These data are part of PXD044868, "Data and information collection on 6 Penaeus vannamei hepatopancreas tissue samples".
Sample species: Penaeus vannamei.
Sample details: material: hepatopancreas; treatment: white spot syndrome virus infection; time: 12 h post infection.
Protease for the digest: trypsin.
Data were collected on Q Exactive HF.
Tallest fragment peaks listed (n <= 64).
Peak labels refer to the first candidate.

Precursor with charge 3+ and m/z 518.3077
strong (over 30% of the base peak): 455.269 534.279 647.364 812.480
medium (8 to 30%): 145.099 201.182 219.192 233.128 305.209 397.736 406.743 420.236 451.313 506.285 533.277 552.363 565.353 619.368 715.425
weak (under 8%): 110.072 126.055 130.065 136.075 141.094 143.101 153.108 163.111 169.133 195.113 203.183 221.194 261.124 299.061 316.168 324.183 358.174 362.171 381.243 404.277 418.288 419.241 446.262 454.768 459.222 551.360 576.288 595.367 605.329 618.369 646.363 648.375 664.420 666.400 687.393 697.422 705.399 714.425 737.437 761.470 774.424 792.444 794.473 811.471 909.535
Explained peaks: 451.313: y1 +K(+304.21); 565.353: y2 +N; 664.420: y3 +V; 761.470: y4 +P; 381.243: y4(2+); 404.277: b1 +(+304.21)-V; 618.369: b3 +DV; 705.399: b4 +S; 687.393: b4-H2O; 774.424: b5-H2O; 305.209: tag ion
First choice: (+304.21)-VDVSSPVNK(+304.21)
Match confidence: high, 90%
Molecular formula: C54[13C]14H117N17[15N]2O21; Precursor error: -4.4 ppm; Matched intensity: 12%; Backbone bonds with an ion: 7 of 8; Organism: Penaeus vannamei; Measured neutral mass: 1551.901 Da; Order not shown by the fragments: D2-V3